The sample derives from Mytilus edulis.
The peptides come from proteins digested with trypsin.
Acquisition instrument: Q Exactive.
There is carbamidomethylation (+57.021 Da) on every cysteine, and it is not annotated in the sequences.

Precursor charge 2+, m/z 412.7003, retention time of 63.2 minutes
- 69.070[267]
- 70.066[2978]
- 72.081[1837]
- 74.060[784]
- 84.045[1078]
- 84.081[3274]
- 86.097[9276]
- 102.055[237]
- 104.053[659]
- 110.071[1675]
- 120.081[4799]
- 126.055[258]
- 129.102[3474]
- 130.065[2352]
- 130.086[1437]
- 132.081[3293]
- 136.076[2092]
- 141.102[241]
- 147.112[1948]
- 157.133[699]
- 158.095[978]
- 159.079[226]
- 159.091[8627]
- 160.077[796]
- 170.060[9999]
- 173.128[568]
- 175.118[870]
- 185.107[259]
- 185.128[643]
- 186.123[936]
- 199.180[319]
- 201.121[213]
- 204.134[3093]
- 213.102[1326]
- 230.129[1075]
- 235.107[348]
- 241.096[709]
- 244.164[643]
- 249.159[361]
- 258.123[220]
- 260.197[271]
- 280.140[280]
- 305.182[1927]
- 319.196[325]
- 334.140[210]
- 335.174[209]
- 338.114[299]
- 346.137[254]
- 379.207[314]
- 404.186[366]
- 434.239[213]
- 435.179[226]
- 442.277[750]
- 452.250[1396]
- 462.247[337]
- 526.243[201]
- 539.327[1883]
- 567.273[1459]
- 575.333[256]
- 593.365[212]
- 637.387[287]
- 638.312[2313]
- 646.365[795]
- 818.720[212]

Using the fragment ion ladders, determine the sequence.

Since the precursor at m/z 412.7003 has charge 2+, its neutral mass is 823.386 Da.

y series from the C-terminal end, starting value H2O + H+ (19.018):
y1 147.112: +128.094 = K
y2 204.134: +57.022 = G
y3 305.182: +101.048 = T
y4 452.250: +147.068 = F
y5 567.273: +115.023 = D
y6 638.312: +71.039 = A
MH+ minus the last y ion: 186.08 = W

The assignment is WADFTGK, and calculation gives its mass as 823.386 Da.

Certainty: 0.99
Fragment matches: 74.060 immonium T, 84.081 immonium K-NH3, 120.081 immonium F, 129.102 y1-H2O, 130.086 y1-NH3, 147.112 y1, 159.091 immonium W, 186.123 y2-H2O, 204.134 y2, 230.129 a2, 258.123 b2, 305.182 y3, 334.140 internal ADF, 404.186 p-NH3(2+), 434.239 y4-H2O, 452.250 y4, 567.273 y5, 638.312 y6